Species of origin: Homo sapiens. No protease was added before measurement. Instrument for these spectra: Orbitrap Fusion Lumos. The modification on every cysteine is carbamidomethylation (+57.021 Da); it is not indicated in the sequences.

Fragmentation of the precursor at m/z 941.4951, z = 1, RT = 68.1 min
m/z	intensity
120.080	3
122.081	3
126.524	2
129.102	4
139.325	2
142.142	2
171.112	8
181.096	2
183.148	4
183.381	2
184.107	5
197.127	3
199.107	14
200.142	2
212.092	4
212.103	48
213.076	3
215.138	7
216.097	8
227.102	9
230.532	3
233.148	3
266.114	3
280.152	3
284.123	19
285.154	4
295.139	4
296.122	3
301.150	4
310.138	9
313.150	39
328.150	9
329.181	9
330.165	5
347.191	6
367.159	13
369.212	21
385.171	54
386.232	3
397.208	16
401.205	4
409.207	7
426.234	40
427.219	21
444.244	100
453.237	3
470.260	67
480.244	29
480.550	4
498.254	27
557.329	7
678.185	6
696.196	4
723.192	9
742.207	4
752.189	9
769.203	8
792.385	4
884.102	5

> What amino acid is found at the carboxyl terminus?
Leucine or isoleucine, symbol L/I.

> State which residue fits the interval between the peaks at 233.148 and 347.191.
The distance between the peaks is 114.043, which fits the residue mass of asparagine (N), 114.043.

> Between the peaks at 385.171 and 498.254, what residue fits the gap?
Observed difference: 113.083. Matching residue: leucine or isoleucine (L/I). Residue mass: 113.084.

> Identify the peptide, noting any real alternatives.
TPEGLPNTL
Assignment confidence: almost certain, 99%

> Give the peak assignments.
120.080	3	unassigned
122.081	3	unassigned
126.524	2	unassigned
129.102	4	unassigned
139.325	2	unassigned
142.142	2	unassigned
171.112	8	a2
181.096	2	unassigned
183.148	4	unassigned
183.381	2	unassigned
184.107	5	PN-CO internal
197.127	3	unassigned
199.107	14	b2
200.142	2	unassigned
212.092	4	unassigned
212.103	48	PN internal
213.076	3	unassigned
215.138	7	y2-H2O
216.097	8	NT internal
227.102	9	PE internal
230.532	3	unassigned
233.148	3	y2
266.114	3	PEG-H2O internal
280.152	3	unassigned
284.123	19	PEG internal
285.154	4	unassigned
295.139	4	PNT-H2O internal
296.122	3	unassigned
301.150	4	unassigned
310.138	9	unassigned
313.150	39	PNT internal
328.150	9	b3
329.181	9	y3-H2O
330.165	5	unassigned
347.191	6	y3
367.159	13	b4-H2O
369.212	21	unassigned
385.171	54	b4
386.232	3	unassigned
397.208	16	PEGL internal
401.205	4	unassigned
409.207	7	unassigned
426.234	40	y4-H2O
427.219	21	y4-NH3
444.244	100	y4
453.237	3	unassigned
470.260	67	a5
480.244	29	b5-H2O
480.550	4	unassigned
498.254	27	b5
557.329	7	y5
678.185	6	unassigned
696.196	4	unassigned
723.192	9	unassigned
742.207	4	unassigned
752.189	9	unassigned
769.203	8	unassigned
792.385	4	b8-H2O
884.102	5	unassigned

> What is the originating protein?
Tyrosine-protein kinase BAZ1B (BAZ1B, Q9UIG0), residues 598 to 606.

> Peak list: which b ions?
b2, b3, b4 and b5.

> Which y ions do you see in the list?
y2, y3, y4 and y5.